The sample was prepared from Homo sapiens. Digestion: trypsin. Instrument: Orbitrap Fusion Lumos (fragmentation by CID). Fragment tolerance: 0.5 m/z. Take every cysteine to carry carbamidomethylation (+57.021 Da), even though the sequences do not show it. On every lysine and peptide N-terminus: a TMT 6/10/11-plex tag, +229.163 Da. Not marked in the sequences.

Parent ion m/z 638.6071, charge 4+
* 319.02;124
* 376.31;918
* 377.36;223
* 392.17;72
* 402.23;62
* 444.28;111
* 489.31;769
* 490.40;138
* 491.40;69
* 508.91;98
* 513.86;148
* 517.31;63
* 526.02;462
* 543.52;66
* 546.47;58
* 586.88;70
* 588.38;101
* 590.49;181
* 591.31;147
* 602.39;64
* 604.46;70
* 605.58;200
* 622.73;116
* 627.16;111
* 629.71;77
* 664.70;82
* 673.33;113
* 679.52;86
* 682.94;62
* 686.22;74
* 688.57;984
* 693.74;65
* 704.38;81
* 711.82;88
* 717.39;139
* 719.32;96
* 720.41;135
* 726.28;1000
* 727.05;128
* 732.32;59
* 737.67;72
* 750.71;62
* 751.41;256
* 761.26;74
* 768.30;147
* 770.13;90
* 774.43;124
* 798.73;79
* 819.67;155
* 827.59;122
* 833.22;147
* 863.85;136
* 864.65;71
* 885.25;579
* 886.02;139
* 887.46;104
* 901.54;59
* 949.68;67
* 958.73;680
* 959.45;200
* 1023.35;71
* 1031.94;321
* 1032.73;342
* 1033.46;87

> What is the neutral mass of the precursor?
The value is 2550.399 Da, the product of (m/z − 1.00728) and 4.

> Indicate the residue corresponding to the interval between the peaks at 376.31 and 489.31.
Gap 113.00: leucine or isoleucine (L/I), residue mass 113.08.

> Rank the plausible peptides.
1) TIVTNEYMKDDFFIK (almost certain)

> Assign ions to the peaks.
376.31 is y1, 489.31 is y2, 319.02 is y3²⁺, 686.22 is y7²⁺, 751.41 is y8²⁺, 833.22 is y9²⁺, 444.28 is b2, 543.52 is b3, 887.46 is b6, 526.02 is b7²⁺, 770.13 is b9²⁺, 827.59 is b10²⁺, 885.25 is b11²⁺, 958.73 is b12²⁺, 1031.94 is b13²⁺, 949.68 is b12-H2O²⁺, 377.36 is y1 M+1, 490.40 is y2 M+1

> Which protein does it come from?
Phosphatidylinositol transfer protein beta isoform (PITPNB, P48739), residues 96 to 110.

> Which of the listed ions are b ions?
b2, b3, b6, b7, b9, b10, b11, b12 and b13.

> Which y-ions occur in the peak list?
y1, y2, y3, y7, y8 and y9.

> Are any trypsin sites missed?
1 found, after K9.